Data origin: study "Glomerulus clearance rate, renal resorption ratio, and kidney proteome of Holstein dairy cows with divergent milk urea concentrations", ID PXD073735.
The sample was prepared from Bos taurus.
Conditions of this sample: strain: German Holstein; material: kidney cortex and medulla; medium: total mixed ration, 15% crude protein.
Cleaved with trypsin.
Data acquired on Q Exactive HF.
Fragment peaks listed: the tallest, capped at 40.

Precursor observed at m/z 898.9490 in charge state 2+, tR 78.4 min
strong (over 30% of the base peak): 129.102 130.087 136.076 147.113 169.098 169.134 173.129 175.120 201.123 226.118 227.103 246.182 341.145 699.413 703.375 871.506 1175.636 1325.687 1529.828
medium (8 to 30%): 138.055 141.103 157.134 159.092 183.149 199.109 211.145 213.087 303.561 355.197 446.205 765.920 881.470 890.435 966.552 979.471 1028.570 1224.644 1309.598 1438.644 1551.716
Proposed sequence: (+27.99)-DINTTEEHVLEEIVK
Confidence in the match: favoured
Could also be: -
Neutral mass: 1795.883 Da
Peaks accounted for:
y1-H2O	129.102
y1-NH3	130.087
y1	147.113
y2	246.182
parent-NH3++	890.435
y8	966.552
y10	1224.644
b11	1309.598
y11	1325.687
b12	1438.644
b13	1551.716